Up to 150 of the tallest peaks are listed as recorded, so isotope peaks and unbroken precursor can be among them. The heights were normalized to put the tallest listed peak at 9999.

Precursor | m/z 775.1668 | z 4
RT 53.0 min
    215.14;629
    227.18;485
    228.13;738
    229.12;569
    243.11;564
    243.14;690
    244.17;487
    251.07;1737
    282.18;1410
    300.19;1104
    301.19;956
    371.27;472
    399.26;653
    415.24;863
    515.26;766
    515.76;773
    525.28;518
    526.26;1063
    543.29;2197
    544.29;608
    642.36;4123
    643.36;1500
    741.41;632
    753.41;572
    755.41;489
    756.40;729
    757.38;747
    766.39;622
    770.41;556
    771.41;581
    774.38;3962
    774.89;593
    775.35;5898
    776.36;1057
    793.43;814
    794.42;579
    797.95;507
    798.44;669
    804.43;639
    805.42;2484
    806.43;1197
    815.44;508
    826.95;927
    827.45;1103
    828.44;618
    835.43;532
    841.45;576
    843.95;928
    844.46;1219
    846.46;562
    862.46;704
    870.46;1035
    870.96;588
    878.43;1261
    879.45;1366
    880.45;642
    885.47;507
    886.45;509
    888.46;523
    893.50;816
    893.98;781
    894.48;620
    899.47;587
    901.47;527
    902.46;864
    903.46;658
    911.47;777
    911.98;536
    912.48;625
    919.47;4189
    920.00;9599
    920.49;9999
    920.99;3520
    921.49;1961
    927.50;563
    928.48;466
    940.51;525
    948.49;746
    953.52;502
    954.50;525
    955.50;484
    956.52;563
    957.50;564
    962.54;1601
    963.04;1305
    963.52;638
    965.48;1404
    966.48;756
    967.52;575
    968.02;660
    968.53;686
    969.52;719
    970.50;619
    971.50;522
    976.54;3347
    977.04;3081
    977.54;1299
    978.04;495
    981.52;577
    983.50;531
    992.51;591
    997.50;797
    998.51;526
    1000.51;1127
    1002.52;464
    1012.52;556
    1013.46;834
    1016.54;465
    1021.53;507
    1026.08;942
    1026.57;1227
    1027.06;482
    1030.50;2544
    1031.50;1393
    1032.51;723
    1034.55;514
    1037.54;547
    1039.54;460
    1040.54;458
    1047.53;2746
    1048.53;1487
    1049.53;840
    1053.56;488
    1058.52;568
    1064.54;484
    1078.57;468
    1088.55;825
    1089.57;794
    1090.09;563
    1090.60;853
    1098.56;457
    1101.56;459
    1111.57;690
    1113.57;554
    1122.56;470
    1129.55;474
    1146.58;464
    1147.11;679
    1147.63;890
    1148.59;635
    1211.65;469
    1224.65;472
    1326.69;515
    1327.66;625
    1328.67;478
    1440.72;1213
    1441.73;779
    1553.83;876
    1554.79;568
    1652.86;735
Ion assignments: 244.17 is y2 +PK, 301.19 is y3 +G, 415.24 is y4 +N, 543.29 is y5 +Q, 642.36 is y6 +V, 805.42 is y7 +Y, 919.47 is y8 +N, 1047.53 is y9 +Q, 1146.58 is y10 +V, 300.19 is b3 +VSL, 399.26 is b4 +V, 741.41 is b7 +LND, 797.95 is b14²⁺, 920.00 is b16²⁺ +ED, 976.54 is b17²⁺ +L, 1026.08 is b18²⁺ +V, 1090.09 is b19²⁺ +Q, 1147.11 is b20²⁺ +N, 526.26 is y5-NH3, 1030.50 is y9-NH3, 515.76 is y9-NH3²⁺, 1129.55 is y10-NH3, 282.18 is b3-H2O, 911.47 is b16-NH3²⁺, 371.27 is a4, 215.14 is internal-EL-CO, 228.13 is internal-LN, 229.12 is internal-DL, 243.11 is internal-QN, 243.14 is internal-EL, 643.36 is y6 isotope, 806.43 is y7 isotope, 911.98 is b16-NH3²⁺ isotope, 920.49 is b16²⁺ isotope, 920.99 is b16²⁺ 2nd isotope, 921.49 is b16²⁺ 3rd isotope, 977.04 is b17²⁺ isotope, 977.54 is b17²⁺ 2nd isotope, 978.04 is b17²⁺ 3rd isotope, 1031.50 is y9-NH3 isotope, 1048.53 is y9 isotope, 1049.53 is y9 2nd isotope, 1090.60 is b19²⁺ isotope
Best match: VSLVLNDKVLRDELEDLVQNYVQNGPK
Estimated confidence: near certain
Lower-ranked matches: nothing close
Formula: C136H225N37O45
Calculated monoisotopic mass: 3096.6455 Da
Precursor error: -2.4 ppm
Explained intensity: 48%
Neutral mass: 3096.638 Da

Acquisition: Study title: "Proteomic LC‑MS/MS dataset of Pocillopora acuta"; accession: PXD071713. The sample derives from Pocillopora acuta. Protease used: trypsin. For these measurements the instrument was Q Exactive HF and fragmentation was done by HCD.